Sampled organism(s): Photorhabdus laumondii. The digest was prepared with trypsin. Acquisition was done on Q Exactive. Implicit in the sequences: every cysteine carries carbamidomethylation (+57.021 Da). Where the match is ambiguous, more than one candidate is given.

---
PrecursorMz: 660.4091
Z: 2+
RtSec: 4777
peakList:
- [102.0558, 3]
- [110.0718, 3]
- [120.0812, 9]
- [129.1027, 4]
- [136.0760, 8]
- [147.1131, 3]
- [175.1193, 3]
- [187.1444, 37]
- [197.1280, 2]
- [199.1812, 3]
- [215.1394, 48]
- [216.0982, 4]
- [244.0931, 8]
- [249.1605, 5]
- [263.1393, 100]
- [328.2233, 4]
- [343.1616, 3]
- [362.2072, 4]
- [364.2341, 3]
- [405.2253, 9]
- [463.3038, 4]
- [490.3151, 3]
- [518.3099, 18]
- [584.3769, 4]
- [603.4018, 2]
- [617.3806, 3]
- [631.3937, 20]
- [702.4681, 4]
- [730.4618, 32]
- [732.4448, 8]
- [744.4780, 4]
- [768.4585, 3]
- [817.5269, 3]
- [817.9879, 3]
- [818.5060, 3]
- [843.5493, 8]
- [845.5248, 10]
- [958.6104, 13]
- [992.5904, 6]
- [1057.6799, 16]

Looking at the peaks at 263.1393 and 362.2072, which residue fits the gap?
The difference is 99.0679, which corresponds to valine (V), residue mass 99.0684.

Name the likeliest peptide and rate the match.
TLLPGLHIIVPF, very high

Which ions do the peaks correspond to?
immonium H at 110.0718 | immonium F at 120.0812 | a2 at 187.1444 | b2-H2O at 197.1280 | b2 at 215.1394 | y2 at 263.1393 | b3 at 328.2233 | y3 at 362.2072 | int(LHI) at 364.2341 | int(PGLH) at 405.2253 | int(HIIV) at 463.3038 | int(PGLHI) at 518.3099 | int(PGLHII) at 631.3937 | b7 at 732.4448 | a8 at 817.5269 | b8 at 845.5248 | b9 at 958.6104 | y9 at 992.5904 | b10 at 1057.6799

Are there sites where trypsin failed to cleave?
The peptide contains none.

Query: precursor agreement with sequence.
The calculated m/z is 660.4079, so the error is +1.8 ppm.

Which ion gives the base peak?
m/z 263.1393 is assigned as y2, that is, the last 2 residues (PF), charge 1+.

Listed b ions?
b2, b3, b7, b8, b9 and b10.